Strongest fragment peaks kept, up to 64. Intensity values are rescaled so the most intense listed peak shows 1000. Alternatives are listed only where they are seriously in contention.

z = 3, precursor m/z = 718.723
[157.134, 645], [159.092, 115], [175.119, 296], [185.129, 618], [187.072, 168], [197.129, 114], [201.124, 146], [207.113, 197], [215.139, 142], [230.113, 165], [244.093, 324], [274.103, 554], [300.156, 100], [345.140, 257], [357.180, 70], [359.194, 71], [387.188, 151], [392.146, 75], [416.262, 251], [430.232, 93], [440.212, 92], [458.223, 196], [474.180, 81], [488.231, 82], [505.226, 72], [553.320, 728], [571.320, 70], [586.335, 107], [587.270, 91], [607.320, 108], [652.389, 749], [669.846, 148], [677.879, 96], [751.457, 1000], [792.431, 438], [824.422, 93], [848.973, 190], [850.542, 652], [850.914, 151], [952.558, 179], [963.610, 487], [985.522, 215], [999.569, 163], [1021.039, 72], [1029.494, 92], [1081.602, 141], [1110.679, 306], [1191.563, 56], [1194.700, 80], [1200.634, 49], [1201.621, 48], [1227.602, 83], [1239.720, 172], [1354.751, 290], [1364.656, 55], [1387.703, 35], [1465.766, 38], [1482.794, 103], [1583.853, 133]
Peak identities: 157.134 (a2) | 175.119 (y1) | 185.129 (b2) | 187.072 (internal GE) | 197.129 (internal IT-18) | 215.139 (internal IT) | 230.113 (internal TQ) | 244.093 (internal QD) | 274.103 (internal SGE) | 300.156 (internal GEI) | 345.140 (internal TQD) | 387.188 (internal SGEI) | 392.146 (internal DEF) | 416.262 (y3) | 430.232 (a5) | 440.212 (b5-18) | 458.223 (b5) | 474.180 (internal TQDE) | 505.226 (internal DEFL) | 553.320 (y4) | 652.389 (y5) | 677.879 (y11^2) | 751.457 (y6) | 792.431 (y13^2) | 848.973 (y14^2) | 963.610 (y8) | 985.522 (y17^2) | 1021.039 (y18^2) | 1110.679 (y9) | 1191.563 (b11) | 1239.720 (y10) | 1354.751 (y11) | 1583.853 (y13)
Ranking:
1) LASGEITQDEFLVVVHQIR: very strong
PTMs: none | Elemental formula: C96H156N26O30 | Theoretical neutral mass: 2153.1481 Da | Bonds covered: 13 of 18 | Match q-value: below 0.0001 | From protein: Pre-mRNA cleavage complex 2 protein Pcf11 (Pcf11, G3X9Z4) | Precursor neutral mass: 2153.147 Da

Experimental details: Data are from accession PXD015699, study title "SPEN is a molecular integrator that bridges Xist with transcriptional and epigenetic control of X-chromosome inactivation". The origin of the sample is Mus musculus. Recorded for this sample: material: nuclear extract; extract: GFP-trap immunoprecipitate. The proteins underwent trypsin digestion. The peptide ions were fragmented by HCD; the mass spectrometer was Q Exactive HF-X.